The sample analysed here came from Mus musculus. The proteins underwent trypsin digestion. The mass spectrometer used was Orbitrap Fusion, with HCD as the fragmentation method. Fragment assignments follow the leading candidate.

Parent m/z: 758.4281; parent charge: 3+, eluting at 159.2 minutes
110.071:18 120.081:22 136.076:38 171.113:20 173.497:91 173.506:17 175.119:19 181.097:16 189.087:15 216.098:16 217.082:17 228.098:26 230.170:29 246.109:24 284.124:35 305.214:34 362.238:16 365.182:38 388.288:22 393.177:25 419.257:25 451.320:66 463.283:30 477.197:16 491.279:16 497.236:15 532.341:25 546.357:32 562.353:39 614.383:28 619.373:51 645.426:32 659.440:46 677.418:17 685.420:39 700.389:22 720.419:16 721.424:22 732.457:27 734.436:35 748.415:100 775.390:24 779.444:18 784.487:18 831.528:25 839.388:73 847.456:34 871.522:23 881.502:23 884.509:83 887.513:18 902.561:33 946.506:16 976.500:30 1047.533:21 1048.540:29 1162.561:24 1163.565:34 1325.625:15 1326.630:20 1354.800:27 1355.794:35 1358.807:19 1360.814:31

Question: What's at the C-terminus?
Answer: The residue is lysine (K).

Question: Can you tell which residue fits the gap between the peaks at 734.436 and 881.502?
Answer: That is a gap of 147.066, so it matches phenylalanine (F) (residue mass 147.068).

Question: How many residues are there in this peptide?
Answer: Number of residues: 15.

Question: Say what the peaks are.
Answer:
ion	m/z
y_10^2+	884.51
y_1	451.32
y_2-H2O	562.35
a_4	365.18
internal GPE	284.12
y_4	734.44
b_13^2+	847.46
tag ion	305.21
b_3-H2O	228.10
b_4	393.18
b_3	246.11
y_5	881.50
F immonium	120.08
internal PIK[TMTpro]ED	887.51
y_8^2+	779.44
y_3	677.42
b_2	189.09

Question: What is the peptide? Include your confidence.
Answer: STGFIPIK[TMTpro]EDFGPEK[TMTpro]
Reliability: 0.99
Runners-up: none in contention